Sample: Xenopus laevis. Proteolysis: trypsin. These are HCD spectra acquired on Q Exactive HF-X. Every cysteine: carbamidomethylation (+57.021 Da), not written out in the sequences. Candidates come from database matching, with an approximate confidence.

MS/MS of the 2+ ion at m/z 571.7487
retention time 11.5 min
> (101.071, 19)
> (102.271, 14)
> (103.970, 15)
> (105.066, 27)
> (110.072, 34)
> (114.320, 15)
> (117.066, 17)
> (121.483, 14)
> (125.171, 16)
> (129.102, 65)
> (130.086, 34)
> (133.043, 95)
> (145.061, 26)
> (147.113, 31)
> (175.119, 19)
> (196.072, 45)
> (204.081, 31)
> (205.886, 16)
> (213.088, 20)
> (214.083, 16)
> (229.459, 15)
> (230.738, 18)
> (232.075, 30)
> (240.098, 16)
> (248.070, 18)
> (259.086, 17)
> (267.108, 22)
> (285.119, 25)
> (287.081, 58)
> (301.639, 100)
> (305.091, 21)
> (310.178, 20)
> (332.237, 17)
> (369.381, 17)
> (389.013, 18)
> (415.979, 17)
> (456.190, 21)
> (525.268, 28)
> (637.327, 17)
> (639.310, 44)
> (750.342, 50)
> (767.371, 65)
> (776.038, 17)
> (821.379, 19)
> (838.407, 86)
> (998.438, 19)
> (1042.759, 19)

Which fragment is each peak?
147.113	y1 +K
310.178	y2 +Y
525.268	y4 +TN
639.310	y5 +N
767.371	y6 +Q
838.407	y7 +A
998.438	y8 +C
145.061	b2 +GS
305.091	b3 +C
129.102	y1-18
130.086	y1-17
750.342	y6-17
821.379	y7-17
287.081	b3-18
117.066	a2
101.071	immonium Q
133.043	immonium C(cam)

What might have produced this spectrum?
GSCAQNTNYK
Certainty: secure, 99%

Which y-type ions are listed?
y1, y2, y4, y5, y6, y7 and y8.

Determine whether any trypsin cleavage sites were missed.
Zero missed sites.

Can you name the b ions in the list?
b2 and b3.